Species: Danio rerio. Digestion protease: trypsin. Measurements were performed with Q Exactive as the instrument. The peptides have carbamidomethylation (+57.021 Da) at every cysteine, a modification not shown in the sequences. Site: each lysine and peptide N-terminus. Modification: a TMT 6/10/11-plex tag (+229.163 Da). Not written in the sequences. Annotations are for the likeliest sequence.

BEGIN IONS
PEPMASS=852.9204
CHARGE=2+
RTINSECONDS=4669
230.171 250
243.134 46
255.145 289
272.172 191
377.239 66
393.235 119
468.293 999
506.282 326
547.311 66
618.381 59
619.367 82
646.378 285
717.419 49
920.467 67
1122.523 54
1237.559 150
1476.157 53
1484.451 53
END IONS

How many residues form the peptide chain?
12 residues in total.

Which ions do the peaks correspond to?
272.172 [y2] | 468.293 [y4] | 377.239 [b1] | 506.282 [b2] | 619.367 [b3] | 920.467 [b5] | 1122.523 [b7] | 1237.559 [b8] | 255.145 [y2-NH3] | 243.134 [internal-EL] | 230.171 [whole tag]

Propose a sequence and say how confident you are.
FELWDSDDPVPR - firm

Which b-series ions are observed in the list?
b1, b2, b3, b5, b7 and b8.

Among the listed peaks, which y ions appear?
y2 and y4.

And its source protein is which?
Glyoxylate reductase/hydroxypyruvate reductase (grhprb, F1QYH7), residues 54 to 65.

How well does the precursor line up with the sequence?
Calculation gives m/z 852.9252, hence an error of -5.6 ppm.